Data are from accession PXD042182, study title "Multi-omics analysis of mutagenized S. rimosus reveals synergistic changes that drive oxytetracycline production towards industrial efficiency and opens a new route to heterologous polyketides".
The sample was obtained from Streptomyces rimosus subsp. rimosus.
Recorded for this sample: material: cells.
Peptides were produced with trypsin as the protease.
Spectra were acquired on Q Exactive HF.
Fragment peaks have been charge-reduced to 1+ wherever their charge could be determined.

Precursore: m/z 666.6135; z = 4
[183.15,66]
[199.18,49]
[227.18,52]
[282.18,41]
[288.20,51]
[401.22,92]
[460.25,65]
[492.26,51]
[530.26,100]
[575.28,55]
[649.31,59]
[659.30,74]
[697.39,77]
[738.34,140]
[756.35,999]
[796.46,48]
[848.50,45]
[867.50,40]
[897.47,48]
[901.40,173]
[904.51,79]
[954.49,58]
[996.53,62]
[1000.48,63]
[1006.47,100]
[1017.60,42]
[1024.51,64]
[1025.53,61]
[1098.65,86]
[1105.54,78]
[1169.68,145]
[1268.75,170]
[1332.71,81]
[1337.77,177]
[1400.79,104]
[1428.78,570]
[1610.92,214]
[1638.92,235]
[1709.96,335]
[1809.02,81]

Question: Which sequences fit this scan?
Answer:
1. LGSVAHAVLLHAVC(cam)PIAVVPEEPER: high, 99%

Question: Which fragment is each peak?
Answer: int. LL-28 at 199.18; int. LL at 227.18; int. PIA at 282.18; y3 at 401.22; y4 at 530.26; y5 at 659.30; y6-18 at 738.34; y6 at 756.35; b9 at 848.50; y8 at 954.49; y9 at 1025.53; b11 at 1098.65; b12 at 1169.68; b13 at 1268.75; a14 at 1400.79; b14 at 1428.78; a16 at 1610.92; b16 at 1638.92; b17 at 1709.96; b18 at 1809.02

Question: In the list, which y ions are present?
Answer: y3, y4, y5, y6, y8 and y9.

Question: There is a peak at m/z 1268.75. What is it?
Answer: Peak m/z 1268.75 -> b13: the first 13 residues (LGSVAHAVLLHAV), charge 1+.

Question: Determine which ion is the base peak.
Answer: Identity of m/z 756.35: y6 - the last 6 residues (PEEPER), charge 1+.

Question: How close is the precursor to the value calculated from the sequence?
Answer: m/z calculated: 666.6139. Resulting error: -0.6 ppm.